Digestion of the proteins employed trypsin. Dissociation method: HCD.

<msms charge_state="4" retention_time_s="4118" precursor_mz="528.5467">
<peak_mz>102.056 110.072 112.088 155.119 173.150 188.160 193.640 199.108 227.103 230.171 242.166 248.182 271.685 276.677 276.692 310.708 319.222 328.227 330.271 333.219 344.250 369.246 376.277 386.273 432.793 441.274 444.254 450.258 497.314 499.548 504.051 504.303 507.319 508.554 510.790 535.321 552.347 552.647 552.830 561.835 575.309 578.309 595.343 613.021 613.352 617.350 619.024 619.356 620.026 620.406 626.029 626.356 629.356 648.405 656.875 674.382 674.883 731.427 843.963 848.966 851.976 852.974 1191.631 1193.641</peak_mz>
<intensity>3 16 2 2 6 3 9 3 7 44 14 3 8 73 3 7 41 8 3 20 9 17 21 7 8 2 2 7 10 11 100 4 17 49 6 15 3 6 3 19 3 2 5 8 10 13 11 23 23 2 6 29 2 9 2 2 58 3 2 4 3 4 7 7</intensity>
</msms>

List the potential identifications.
[+229.1629]-RPS[+79.9663]LPEEEK[+229.1629]MK[+229.1629] (99%)

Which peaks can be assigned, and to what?
p-H3PO4 4+ = 504.051 | b3-H3PO4 2+ = 276.677 | y7 2+ = 674.883 | cleaved tag = 230.171 | y6 2+ = 626.356 | y1 = 376.277 | b4-H3PO4 2+ = 333.219 | y5 2+ = 561.835 | y2 = 507.319 | b2 2+ = 242.166 | y6-H2O 2+ = 617.350 | y4 2+ = 497.314 | b1 2+ = 193.640 | y3 2+ = 432.793 | y7 3+ = 450.258 | b1 = 386.273 | internal PE = 227.103 | b7-H3PO4 2+ = 510.790 | p-H3PO4 4+ isotope = 504.303 | y8 2+ = 731.427 | immonium E = 102.056 | y5-H2O 2+ = 552.830 | b8-H3PO4 2+ = 575.309 | b3-H3PO4 = 552.347 | internal PE-CO = 199.108 | immonium R-NH3 = 112.088

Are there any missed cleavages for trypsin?
Yes, 1: after K9.

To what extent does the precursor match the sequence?
The error is +5.2 ppm, given a calculated m/z of 528.5439.

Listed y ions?
y1, y2, y3, y4, y5, y6, y7 and y8.